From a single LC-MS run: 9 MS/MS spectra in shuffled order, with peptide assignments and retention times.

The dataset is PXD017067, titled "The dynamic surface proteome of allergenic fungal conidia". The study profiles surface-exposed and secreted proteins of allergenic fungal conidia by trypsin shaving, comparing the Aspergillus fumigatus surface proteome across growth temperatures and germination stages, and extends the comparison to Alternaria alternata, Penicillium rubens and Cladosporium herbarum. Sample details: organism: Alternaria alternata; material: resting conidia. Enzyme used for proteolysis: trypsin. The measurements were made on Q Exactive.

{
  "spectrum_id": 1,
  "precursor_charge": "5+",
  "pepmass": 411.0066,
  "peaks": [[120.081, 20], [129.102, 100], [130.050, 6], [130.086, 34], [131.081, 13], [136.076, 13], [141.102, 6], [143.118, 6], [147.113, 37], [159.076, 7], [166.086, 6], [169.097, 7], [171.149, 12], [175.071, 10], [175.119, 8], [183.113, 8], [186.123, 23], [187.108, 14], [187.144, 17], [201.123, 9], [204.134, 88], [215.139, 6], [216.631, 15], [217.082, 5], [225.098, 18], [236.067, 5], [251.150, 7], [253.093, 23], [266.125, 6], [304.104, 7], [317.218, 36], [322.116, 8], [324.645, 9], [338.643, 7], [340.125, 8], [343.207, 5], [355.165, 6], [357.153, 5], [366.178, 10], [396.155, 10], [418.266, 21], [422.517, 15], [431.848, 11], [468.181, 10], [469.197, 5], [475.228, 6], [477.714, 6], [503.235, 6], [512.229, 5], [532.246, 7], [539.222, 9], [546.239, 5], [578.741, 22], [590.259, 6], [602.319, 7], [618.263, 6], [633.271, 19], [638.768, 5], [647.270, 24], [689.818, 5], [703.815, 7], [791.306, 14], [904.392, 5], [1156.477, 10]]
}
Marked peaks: 147.11 (y1 +K) | 204.13 (y2 +G) | 317.22 (y3 +L) | 418.27 (y4 +T) | 340.13 (b3 +DSH) | 468.18 (b4 +Q) | 539.22 (b5 +A) | 338.64 (b6++ +H) | 791.31 (b7 +D) | 396.16 (b7++) | 904.39 (b8 +I) | 1156.48 (b10 +HD) | 578.74 (b10++) | 647.27 (b11++ +H) | 431.85 (b11+++) | 703.82 (b12++ +L) | 512.23 (b13+++ +Q) | 129.10 (y1-H2O) | 130.09 (y1-NH3) | 186.12 (y2-H2O) | 187.11 (y2-NH3) | 201.12 (y4-NH3++) | 322.12 (b3-H2O) | 175.07 (a2) | 187.14 (TL-CO internal) | 215.14 (TL internal) | 225.10 (SH internal) | 251.15 (IH internal) | 253.09 (HD internal) | 266.13 (HQ internal) | 366.18 (HDI internal) | 503.24 (HDIH internal)
Top hit: DSHQAHDIHDHLQVTLGK (prob. 98%)
Eluted at 18.3 min

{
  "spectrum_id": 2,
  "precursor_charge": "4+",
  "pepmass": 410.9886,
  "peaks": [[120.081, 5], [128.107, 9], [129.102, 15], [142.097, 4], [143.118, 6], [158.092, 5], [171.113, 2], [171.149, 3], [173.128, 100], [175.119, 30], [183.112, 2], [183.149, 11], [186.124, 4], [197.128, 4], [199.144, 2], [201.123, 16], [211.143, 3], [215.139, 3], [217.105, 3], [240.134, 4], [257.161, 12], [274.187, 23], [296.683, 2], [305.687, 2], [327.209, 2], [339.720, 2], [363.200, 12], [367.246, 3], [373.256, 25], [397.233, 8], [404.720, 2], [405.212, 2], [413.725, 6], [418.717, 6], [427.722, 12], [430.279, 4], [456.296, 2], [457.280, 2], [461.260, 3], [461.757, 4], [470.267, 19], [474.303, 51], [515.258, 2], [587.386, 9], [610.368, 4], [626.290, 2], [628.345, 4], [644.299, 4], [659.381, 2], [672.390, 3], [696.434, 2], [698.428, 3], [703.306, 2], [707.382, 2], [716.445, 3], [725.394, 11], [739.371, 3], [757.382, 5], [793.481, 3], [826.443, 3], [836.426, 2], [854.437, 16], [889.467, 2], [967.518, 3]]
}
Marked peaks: 175.12 (y1 +R) | 274.19 (y2 +V) | 373.26 (y3 +V) | 474.30 (y4 +T) | 587.39 (y5 +I) | 672.39 (y11++) | 201.12 (b2 +SI) | 158.09 (y1-NH3) | 257.16 (y2-NH3) | 456.30 (y4-H2O) | 457.28 (y4-NH3) | 183.11 (b2-H2O) | 339.72 (b6-NH3++) | 397.23 (b7-NH3++) | 173.13 (a2) | 171.15 (VV-CO internal) | 183.15 (IP-CO internal) | 197.13 (IT-H2O internal) | 199.14 (VV internal) | 211.14 (IP internal) | 215.14 (IT internal) | 367.25 (PIR internal) | 515.26 (RKDD internal) | 610.37 (PIRKD internal) | 725.39 (PIRKDD internal)
Top hit: SIPIRKDDEITVVR (prob. 99%)
Eluted at 21.8 min

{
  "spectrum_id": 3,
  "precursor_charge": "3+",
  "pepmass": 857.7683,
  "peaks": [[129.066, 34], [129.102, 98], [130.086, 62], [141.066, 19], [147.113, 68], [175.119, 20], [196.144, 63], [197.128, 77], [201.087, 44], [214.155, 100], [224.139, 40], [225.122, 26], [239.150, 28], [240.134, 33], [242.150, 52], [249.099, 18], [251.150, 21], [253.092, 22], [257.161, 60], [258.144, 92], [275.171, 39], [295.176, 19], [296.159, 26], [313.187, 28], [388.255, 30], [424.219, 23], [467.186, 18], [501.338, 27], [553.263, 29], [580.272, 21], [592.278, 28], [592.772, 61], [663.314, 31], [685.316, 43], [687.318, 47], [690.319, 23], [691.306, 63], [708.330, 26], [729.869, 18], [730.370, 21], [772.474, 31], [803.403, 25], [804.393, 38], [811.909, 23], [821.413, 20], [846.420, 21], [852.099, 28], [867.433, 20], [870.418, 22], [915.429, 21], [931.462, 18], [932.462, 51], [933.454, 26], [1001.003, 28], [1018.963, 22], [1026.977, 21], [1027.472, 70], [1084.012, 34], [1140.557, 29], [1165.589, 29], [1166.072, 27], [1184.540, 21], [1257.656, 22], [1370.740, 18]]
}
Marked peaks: 147.11 (y1 +K) | 275.17 (y2 +Q) | 388.26 (y3 +L) | 501.34 (y4 +I) | 772.47 (y6 +RD) | 1257.66 (y10) | 1370.74 (y11 +L) | 811.91 (y13++ +HD) | 1165.59 (y19++) | 242.15 (b2 +QL) | 313.19 (b3 +A) | 708.33 (b6 +EEH) | 821.41 (b7 +L) | 129.10 (y1-H2O) | 130.09 (y1-NH3) | 257.16 (y2-H2O) | 258.14 (y2-NH3) | 867.43 (y14-NH3++) | 224.14 (b2-H2O) | 225.12 (b2-NH3) | 295.18 (b3-H2O) | 296.16 (b3-NH3) | 424.22 (b4-H2O) | 553.26 (b5-H2O) | 690.32 (b6-H2O) | 691.31 (b6-NH3) | 803.40 (b7-H2O) | 804.39 (b7-NH3) | 931.46 (b8-H2O) | 1184.54 (b10-NH3) | 592.28 (b10-H2O++) | 592.77 (b10-NH3++) | 1026.98 (b17-H2O++) | 1027.47 (b17-NH3++) | 1084.01 (b18-NH3++) | 1140.56 (b19-NH3++) | 214.16 (a2) | 852.10 (prec-NH3+++) | 201.09 (AE internal) | 251.15 (HL internal) | 253.09 (HD internal) | 467.19 (AEEH internal)
Top hit: QLAEEHLQHDLNQQDRDILQK (prob. 99%)
Eluted at 23.9 min

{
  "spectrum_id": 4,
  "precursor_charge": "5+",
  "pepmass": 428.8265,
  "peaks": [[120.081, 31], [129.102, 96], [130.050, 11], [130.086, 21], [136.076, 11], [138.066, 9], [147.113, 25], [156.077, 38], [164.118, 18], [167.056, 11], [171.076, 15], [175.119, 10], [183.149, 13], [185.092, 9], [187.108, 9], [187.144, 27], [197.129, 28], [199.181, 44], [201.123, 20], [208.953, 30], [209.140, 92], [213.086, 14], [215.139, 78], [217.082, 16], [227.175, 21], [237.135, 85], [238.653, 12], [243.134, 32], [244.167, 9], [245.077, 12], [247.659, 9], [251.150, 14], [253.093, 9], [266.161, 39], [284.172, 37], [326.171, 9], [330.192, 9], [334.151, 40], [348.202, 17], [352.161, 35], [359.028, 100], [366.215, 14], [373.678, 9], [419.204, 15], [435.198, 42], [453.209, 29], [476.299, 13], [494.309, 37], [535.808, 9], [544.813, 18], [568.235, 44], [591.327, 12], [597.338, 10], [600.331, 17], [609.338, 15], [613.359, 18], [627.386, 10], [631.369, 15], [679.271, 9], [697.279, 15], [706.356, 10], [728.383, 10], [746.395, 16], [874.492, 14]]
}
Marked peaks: 147.11 (y1 +K) | 284.17 (y2 +H) | 494.31 (y4 +PI) | 247.66 (y4++) | 631.37 (y5 +H) | 746.40 (y6 +D) | 874.49 (y7 +K) | 544.81 (y9++ +TL) | 609.34 (y10++ +E) | 237.14 (b2 +HV) | 352.16 (b3 +D) | 453.21 (b4 +T) | 568.24 (b5 +D) | 697.28 (b6 +E) | 129.10 (y1-H2O) | 130.09 (y1-NH3) | 266.16 (y2-H2O) | 476.30 (y4-H2O) | 728.38 (y6-H2O) | 535.81 (y9-H2O++) | 600.33 (y10-H2O++) | 334.15 (b3-H2O) | 435.20 (b4-H2O) | 679.27 (b6-H2O) | 209.14 (a2) | 187.14 (TL-CO internal) | 197.13 (TL-H2O internal) | 199.18 (LL-CO internal) | 215.14 (TL internal) | 217.08 (DT internal) | 227.18 (LL internal) | 243.13 (EL internal) | 245.08 (DE internal) | 251.15 (IH internal) | 253.09 (DH internal) | 348.20 (HPI internal)
Top hit: HVDTDELLETLKDHPIHK (prob. 99%)
Eluted at 31.9 min

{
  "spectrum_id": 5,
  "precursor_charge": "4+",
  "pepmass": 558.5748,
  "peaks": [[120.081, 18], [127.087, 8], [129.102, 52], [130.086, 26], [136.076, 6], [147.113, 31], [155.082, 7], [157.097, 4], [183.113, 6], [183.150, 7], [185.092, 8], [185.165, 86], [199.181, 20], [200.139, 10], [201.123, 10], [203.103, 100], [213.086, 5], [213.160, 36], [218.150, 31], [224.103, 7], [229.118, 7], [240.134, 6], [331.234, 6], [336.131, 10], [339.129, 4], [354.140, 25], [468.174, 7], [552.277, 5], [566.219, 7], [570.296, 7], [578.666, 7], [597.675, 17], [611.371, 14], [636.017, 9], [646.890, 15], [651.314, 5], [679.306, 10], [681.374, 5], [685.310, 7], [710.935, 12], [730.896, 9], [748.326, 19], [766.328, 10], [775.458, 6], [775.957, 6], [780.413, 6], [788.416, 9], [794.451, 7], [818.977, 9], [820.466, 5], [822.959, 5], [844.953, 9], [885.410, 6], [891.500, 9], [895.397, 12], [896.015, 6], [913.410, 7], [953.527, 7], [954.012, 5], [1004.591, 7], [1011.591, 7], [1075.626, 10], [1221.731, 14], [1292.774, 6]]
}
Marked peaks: 147.11 (y1 +K) | 218.15 (y2 +A) | 331.23 (y3 +L) | 1011.59 (y9) | 1221.73 (y11 +PI) | 611.37 (y11++) | 1292.77 (y12 +A) | 646.89 (y12++) | 710.94 (y13++ +K) | 775.46 (y14++ +E) | 818.98 (y15++ +S) | 578.67 (y16+++ +P) | 896.02 (y17++ +G) | 597.68 (y17+++) | 953.53 (y18++ +D) | 636.02 (y18+++) | 213.16 (b2 +VL) | 129.10 (y1-H2O) | 130.09 (y1-NH3) | 200.14 (y2-H2O) | 201.12 (y2-NH3) | 185.17 (a2) | 127.09 (GP-CO internal) | 155.08 (GP internal) | 157.10 (PS-CO internal) | 185.09 (PS internal) | 229.12 (ID internal) | 775.96 (y14++ iso1)
Top hit: VLIDGPSEKAPIPRQEVALAK (prob. 99%)
Eluted at 30.7 min

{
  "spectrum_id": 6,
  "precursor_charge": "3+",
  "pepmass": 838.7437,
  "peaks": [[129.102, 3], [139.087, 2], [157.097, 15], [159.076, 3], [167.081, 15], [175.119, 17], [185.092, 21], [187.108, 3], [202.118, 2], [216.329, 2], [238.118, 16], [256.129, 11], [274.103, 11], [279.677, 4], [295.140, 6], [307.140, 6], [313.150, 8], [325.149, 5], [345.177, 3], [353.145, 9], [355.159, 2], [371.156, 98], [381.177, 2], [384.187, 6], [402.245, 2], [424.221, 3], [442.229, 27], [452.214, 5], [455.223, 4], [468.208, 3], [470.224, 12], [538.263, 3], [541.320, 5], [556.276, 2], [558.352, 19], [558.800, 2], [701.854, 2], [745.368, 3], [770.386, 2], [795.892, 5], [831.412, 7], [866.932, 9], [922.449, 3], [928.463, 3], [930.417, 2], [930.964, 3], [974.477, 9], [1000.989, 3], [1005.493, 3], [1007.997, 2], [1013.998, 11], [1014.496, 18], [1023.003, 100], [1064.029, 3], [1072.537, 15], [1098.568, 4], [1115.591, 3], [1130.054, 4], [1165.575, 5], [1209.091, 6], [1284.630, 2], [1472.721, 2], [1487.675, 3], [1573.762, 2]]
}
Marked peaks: 175.12 (y1 +R) | 558.35 (y4 +NIR) | 279.68 (y4++) | 1115.59 (y10) | 701.85 (y13++ +TGE) | 745.37 (y14++ +S) | 795.89 (y15++ +T) | 831.41 (y16++ +A) | 866.93 (y17++ +A) | 930.96 (y18++ +Q) | 974.48 (y19++ +S) | 1023.00 (y20++ +P) | 1072.54 (y21++ +V) | 1130.05 (y22++ +D) | 1165.58 (y23++ +A) | 1209.09 (y24++ +S) | 185.09 (b2 +PS) | 256.13 (b3 +A) | 371.16 (b4 +D) | 470.22 (b5 +V) | 541.32 (y4-NH3) | 770.39 (y6-NH3) | 928.46 (y8-NH3) | 1098.57 (y10-NH3) | 1284.63 (y12-NH3) | 1472.72 (y14-NH3) | 1573.76 (y15-NH3) | 922.45 (y18-NH3++) | 1014.00 (y20-H2O++) | 1014.50 (y20-NH3++) | 1064.03 (y21-NH3++) | 167.08 (b2-H2O) | 238.12 (b3-H2O) | 353.15 (b4-H2O) | 452.21 (b5-H2O) | 157.10 (a2) | 442.23 (a5) | 159.08 (SA internal) | 274.10 (SAD internal) | 295.14 (PSQ-H2O internal) | 313.15 (PSQ internal) | 384.19 (PSQA internal) | 455.22 (PSQAA internal) | 556.28 (PSQAAT internal)
Top hit: PSADVPSQAATSTGEGLSANDNIRR (prob. 99%)
Eluted at 23.7 min

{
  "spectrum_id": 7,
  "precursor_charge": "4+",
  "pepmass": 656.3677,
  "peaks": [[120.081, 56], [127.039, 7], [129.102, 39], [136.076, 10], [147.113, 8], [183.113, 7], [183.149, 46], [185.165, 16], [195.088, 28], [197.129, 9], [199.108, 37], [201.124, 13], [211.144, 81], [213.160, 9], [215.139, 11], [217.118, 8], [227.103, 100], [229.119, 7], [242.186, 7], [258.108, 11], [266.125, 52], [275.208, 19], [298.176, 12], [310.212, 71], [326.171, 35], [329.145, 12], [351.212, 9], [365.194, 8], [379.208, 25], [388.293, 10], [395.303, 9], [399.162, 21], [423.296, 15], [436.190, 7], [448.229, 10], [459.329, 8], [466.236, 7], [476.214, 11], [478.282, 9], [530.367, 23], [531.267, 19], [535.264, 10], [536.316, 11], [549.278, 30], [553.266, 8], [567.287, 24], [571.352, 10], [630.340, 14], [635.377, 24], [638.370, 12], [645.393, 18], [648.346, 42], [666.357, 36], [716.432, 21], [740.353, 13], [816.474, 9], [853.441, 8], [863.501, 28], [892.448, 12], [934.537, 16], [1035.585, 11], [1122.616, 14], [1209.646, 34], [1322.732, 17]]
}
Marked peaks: 147.11 (y1 +K) | 275.21 (y2 +K) | 388.29 (y3 +I) | 459.33 (y4 +A) | 530.37 (y5 +A) | 645.39 (y6 +D) | 716.43 (y7 +A) | 863.50 (y8 +F) | 934.54 (y9 +A) | 1035.59 (y10 +T) | 1122.62 (y11 +S) | 1209.65 (y12 +S) | 1322.73 (y13 +I) | 816.47 (y16++ +PLV) | 195.09 (b2 +GH) | 266.13 (b3 +A) | 379.21 (b4 +I) | 466.24 (b5 +S) | 567.29 (b6 +T) | 666.36 (b7 +V) | 892.45 (b9 +PE) | 129.10 (y1-H2O) | 448.23 (b5-H2O) | 549.28 (b6-H2O) | 648.35 (b7-H2O) | 351.21 (a4) | 183.11 (IS-H2O internal) | 183.15 (PL-CO internal) | 185.17 (LV-CO internal) | 197.13 (VP internal) | 199.11 (PE-CO internal) | 201.12 (IS internal) | 211.14 (PL internal) | 213.16 (LV internal) | 227.10 (PE internal) | 229.12 (EV internal) | 242.19 (IK internal) | 258.11 (ADA internal) | 298.18 (TVP internal) | 310.21 (VPL internal) | 326.17 (VPE internal) | 329.15 (ADAA internal) | 423.30 (PLVI internal) | 635.38 (PEVPLV internal) | 120.08 (imm F)
Top hit: GHAISTVPEVPLVISSTAFADAAIKK (prob. 99%)
Eluted at 43.1 min

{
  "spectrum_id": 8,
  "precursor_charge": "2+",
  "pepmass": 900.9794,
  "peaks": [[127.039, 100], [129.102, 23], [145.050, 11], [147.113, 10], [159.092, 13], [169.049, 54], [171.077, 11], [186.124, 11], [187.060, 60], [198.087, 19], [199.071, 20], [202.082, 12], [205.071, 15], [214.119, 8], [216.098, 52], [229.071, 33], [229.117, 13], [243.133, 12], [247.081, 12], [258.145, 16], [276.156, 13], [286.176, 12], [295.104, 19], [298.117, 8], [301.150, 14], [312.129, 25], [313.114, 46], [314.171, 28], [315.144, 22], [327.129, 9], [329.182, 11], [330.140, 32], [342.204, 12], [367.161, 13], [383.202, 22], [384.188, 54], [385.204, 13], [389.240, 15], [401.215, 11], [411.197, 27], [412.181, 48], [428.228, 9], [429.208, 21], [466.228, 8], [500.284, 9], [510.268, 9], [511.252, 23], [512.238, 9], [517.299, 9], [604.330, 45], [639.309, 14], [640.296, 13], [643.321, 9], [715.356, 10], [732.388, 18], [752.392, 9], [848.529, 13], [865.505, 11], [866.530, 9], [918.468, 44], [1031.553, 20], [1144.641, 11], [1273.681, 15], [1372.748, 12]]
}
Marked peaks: 147.11 (y1 +K) | 276.16 (y2 +E) | 389.24 (y3 +I) | 517.30 (y4 +Q) | 604.33 (y5 +S) | 732.39 (y6 +Q) | 918.47 (y7 +W) | 1031.55 (y8 +I) | 1144.64 (y9 +L) | 1273.68 (y10 +E) | 1372.75 (y11 +V) | 216.10 (b2 +QS) | 330.14 (b3 +N) | 429.21 (b4 +V) | 129.10 (y1-H2O) | 258.15 (y2-H2O) | 715.36 (y6-NH3) | 198.09 (b2-H2O) | 199.07 (b2-NH3) | 312.13 (b3-H2O) | 313.11 (b3-NH3) | 411.20 (b4-H2O) | 412.18 (b4-NH3) | 510.27 (b5-H2O) | 511.25 (b5-NH3) | 639.31 (b6-H2O) | 640.30 (b6-NH3) | 752.39 (b7-H2O) | 401.22 (a4) | 186.12 (NV-CO internal) | 202.08 (SN internal) | 214.12 (NV internal) | 229.12 (VE internal) | 243.13 (EL internal) | 301.15 (SNV internal) | 315.14 (WQ internal) | 329.18 (SQI internal) | 342.20 (VEL internal) | 428.23 (IWQ internal) | 159.09 (imm W)
Top hit: QSNVVELIWQSQIEK (prob. 99%)
Eluted at 46.5 min

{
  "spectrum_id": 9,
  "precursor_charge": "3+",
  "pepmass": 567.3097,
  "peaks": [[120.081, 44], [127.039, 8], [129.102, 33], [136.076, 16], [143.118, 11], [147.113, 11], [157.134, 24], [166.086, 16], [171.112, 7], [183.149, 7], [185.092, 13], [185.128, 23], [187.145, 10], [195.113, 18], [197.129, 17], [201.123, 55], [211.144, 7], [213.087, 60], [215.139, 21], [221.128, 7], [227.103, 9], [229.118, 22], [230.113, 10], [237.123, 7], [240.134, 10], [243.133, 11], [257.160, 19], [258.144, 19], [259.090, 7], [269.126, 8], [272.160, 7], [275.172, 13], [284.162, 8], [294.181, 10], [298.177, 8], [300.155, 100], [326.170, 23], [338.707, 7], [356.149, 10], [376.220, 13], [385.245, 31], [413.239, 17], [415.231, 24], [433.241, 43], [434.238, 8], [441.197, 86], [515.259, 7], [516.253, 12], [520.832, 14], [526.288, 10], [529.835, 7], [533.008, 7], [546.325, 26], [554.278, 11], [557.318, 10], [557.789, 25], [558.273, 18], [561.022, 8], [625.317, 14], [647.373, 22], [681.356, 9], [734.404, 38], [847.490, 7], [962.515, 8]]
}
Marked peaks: 147.11 (y1 +K) | 275.17 (y2 +Q) | 376.22 (y3 +T) | 433.24 (y4 +G) | 546.33 (y5 +I) | 647.37 (y6 +T) | 734.40 (y7 +S) | 847.49 (y8 +L) | 962.52 (y9 +D) | 185.13 (b2 +IA) | 300.16 (b3 +D) | 413.24 (b4 +I) | 625.32 (b6 +PD) | 129.10 (y1-H2O) | 257.16 (y2-H2O) | 258.14 (y2-NH3) | 415.23 (y4-H2O) | 157.13 (a2) | 272.16 (a3) | 385.25 (a4) | 326.17 (DIP internal) | 441.20 (DIPD internal) | 554.28 (PDIDL internal)
Top hit: IADIPDIDLSTIGTQK (prob. 99%)
Eluted at 44.7 min